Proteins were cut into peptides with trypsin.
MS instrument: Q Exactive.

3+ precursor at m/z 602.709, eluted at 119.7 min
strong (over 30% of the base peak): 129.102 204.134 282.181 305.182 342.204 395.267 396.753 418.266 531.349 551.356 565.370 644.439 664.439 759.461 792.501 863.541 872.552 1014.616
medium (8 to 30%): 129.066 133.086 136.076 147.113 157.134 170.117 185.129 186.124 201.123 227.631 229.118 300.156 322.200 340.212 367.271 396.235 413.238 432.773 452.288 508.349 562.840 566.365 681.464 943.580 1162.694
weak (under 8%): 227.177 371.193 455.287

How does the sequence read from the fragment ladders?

The precursor has m/z 602.709 and charge 3+, which gives a neutral mass of 1805.105 Da.

With water plus a proton (19.018) as the starting point, the y ladder from the C-terminus reads:
y1 147.113: +128.095 = K
y2 204.134: +57.021 = G
y3 305.182: +101.048 = T
y4 418.266: +113.084 = L/I
y5 531.349: +113.083 = L/I
y6 644.439: +113.090 = L/I
y7 759.461: +115.022 = D
y8 872.552: +113.091 = L/I
y9 943.580: +71.028 = A
y10 1014.616: +71.036 = A
Whole peptide (MH+) minus the last y ion: 791.50 = a stretch of undetermined residues

For the b series, read from the N-terminus and start from a proton (1.007):
b? 282.181: +281.174 = a stretch of undetermined residues
b? 395.267: +113.086 = L/I
b? 508.349: +113.082 = L/I
b? 565.370: +57.021 = G
b? 664.439: +99.069 = V
b? 792.501: +128.062 = Q
b? 863.541: +71.040 = A
b? 1162.694: +299.153 = a gap that fits L/I + W (order open)

Partial sequence: <gap 281.174>LLGVQAALDLLLTGK. Leu and Ile weigh the same, so both are written L.

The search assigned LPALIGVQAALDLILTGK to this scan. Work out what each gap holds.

Gap 281.174 -> LPA (281.174)
Calculated mass 1805.103 Da; observed 1805.105 Da.

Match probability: 0.98
What each peak is: 129.102 [y1-H2O] | 147.113 [y1] | 157.134 [internal AL-CO] | 185.129 [internal AL] | 186.124 [y2-H2O] | 201.123 [y4-NH3^2] | 204.134 [y2] | 227.177 [internal LI] | 229.118 [internal LD] | 282.181 [b3] | 300.156 [internal ALD] | 305.182 [y3] | 342.204 [internal LDL] | 367.271 [a4] | 371.193 [internal AALD] | 395.267 [b4] | 413.238 [internal ALDL] | 418.266 [y4] | 452.288 [internal PALIG] | 455.287 [internal LDLI] | 508.349 [b5] | 531.349 [y5] | 551.356 [internal PALIGV] | 562.840 [y11-H2O^2] | 565.370 [b6] | 644.439 [y6] | 664.439 [b7] | 759.461 [y7] | 792.501 [b8] | 863.541 [b9] | 872.552 [y8] | 943.580 [y9] | 1014.616 [y10] | 1162.694 [b12]